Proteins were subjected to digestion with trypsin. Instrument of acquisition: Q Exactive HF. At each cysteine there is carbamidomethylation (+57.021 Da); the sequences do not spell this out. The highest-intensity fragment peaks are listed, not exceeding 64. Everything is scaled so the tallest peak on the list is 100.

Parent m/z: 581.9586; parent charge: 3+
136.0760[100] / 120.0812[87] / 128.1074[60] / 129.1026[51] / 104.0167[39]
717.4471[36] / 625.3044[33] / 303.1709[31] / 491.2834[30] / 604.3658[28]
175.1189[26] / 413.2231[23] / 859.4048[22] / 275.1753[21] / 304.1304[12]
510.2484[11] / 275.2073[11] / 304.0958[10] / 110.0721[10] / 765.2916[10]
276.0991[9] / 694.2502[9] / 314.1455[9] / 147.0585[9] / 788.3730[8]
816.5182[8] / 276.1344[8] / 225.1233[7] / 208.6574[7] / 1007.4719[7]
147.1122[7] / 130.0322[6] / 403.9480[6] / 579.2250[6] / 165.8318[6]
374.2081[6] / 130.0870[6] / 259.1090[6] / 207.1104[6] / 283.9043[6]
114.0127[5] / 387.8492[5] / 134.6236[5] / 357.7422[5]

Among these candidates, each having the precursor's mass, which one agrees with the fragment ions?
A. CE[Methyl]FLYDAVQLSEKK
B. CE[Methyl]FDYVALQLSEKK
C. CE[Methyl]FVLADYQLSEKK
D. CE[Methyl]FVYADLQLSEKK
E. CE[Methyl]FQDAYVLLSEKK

Best fit: E
Matched b and y ions stand at 5 for A, 5 for B, 5 for C, 5 for D and 10 for E.

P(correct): 90%
Assignments:
immonium F 120.08
y1-H2O 129.10
y1-NH3 130.09
immonium Y 136.08
y1 147.11
y2 275.21
a2 276.10
internal FQ 276.13
b2 304.10
y4 491.28
b4 579.23
y5 604.37
b5 694.25
y6 717.45
b6 765.29
y7 816.52